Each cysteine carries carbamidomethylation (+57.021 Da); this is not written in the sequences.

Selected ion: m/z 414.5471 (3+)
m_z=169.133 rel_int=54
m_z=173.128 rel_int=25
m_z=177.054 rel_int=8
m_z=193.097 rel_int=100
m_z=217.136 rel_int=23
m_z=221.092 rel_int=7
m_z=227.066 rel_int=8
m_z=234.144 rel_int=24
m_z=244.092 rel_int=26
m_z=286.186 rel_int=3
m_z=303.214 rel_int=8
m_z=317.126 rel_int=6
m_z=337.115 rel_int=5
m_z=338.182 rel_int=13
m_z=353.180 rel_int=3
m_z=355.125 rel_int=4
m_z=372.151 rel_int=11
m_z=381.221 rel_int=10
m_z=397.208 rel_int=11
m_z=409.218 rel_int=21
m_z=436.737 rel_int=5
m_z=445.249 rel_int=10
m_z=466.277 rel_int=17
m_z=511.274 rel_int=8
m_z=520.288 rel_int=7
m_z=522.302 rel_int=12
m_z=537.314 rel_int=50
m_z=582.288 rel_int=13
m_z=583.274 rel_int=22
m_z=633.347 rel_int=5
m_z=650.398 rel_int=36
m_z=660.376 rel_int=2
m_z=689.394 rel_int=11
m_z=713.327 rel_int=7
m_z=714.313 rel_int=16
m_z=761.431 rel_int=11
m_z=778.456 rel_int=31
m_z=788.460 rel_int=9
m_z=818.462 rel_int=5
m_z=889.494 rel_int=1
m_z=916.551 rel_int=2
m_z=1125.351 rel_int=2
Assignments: y2 (303.21); y3 (466.28); y4 (537.31); y5 (650.40); y6 (778.46); y8^2 (511.27); b2 (221.09); y2-17 (286.19); y4-17 (520.29); y6-17 (761.43); y6-17^2 (381.22); y7-17 (889.49); y7-17^2 (445.25); a2 (193.10); int. DQ (244.09); int. DQQ (372.15)
Likeliest peptide: GYDQQLAYRK [99%]
PTMs: none
Calculated monoisotopic mass: 1240.6200 Da
Precursor error: -0.5 ppm
Explained intensity: 51%
Bond coverage: 6 of 9
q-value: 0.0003
Residues whose order the peaks leave open: G1-Y2, D3-Q4, R9-K10

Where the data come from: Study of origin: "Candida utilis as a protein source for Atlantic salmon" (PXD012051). Organism of origin: Salmo salar. Protein digestion was performed with trypsin. Note that the instrument was Q Exactive.